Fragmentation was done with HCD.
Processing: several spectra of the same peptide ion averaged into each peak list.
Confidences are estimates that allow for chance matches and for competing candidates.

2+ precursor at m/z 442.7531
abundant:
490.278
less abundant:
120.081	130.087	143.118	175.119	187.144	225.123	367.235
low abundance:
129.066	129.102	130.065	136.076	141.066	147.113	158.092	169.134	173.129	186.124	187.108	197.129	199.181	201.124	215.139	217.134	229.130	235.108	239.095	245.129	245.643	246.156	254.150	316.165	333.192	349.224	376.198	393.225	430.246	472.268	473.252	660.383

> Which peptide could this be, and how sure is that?
1) Q(-17.03)LGIPFAR 0.99

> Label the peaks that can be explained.
175.119 is y1; 246.156 is y2; 393.225 is y3; 490.278 is y4; 245.643 is y4++; 660.383 is y6; 225.123 is b2; 158.092 is y1-NH3; 229.130 is y2-NH3; 376.198 is y3-NH3; 472.268 is y4-H2O; 473.252 is y4-NH3; 197.129 is a2; 254.150 is a3; 217.134 is int. PF-CO; 245.129 is int. PF; 316.165 is int. PFA; 120.081 is imm F

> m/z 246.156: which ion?
The m/z 246.156 peak is y2, meaning the last 2 residues (AR), charge 1+.

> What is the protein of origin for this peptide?
Phosphoglucosamine mutase (glmM, P31120), residues 296 to 303.